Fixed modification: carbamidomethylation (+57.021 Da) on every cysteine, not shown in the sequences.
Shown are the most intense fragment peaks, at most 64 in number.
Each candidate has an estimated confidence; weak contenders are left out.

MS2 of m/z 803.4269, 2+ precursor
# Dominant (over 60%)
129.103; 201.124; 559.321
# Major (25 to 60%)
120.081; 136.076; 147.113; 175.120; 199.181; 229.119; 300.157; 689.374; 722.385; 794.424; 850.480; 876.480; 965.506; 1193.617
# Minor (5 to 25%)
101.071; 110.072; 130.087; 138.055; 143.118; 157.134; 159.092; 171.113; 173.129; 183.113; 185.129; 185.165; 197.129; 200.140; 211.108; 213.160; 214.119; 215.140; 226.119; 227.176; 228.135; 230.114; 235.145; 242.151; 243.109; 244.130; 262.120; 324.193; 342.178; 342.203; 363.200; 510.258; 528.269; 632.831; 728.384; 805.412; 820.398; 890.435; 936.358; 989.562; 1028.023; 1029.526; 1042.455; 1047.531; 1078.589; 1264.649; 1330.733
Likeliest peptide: EVLADLDKYPVSTR, probability 99%
Calculated monoisotopic mass: 1604.8410 Da | Precursor error: -1.1 ppm | Bond coverage: 10 of 13 | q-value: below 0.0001 | Order taken from the database: E1-V2, P10-V11, S12-T13
Ion assignments: 136.076 = imm(Y), 157.134 = int LA-CO, 175.120 = y1+, 185.129 = int LA, 185.165 = int VL-CO, 197.129 = int PV, 201.124 = a2+, 211.108 = b2-H2O+, 213.160 = int VL, 229.119 = b2+, 244.130 = int DK, 300.157 = int LAD, 324.193 = b3-H2O+, 342.203 = b3+, 363.200 = y3+, 510.258 = b5-H2O+, 528.269 = b5+, 559.321 = y5+, 632.831 = y11++, 689.374 = y12++, 722.385 = y6+, 794.424 = prec-H2O++, 850.480 = y7+, 965.506 = y8+, 1029.526 = b9-H2O+, 1047.531 = b9+, 1078.589 = y9+, 1193.617 = y10+, 1264.649 = y11+

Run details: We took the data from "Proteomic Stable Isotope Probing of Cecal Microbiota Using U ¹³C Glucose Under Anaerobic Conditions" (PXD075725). Sample conditions: organism: mouse cecal microbiota; treatment: 100% U-13C glucose labelling; medium: deoxygenated M9 medium with 0.3 g/L sodium thioglycolate; setting: anaerobic incubation. Proteins were proteolysed with trypsin. Instrument used: Orbitrap Fusion Lumos. Fragmentation used: HCD.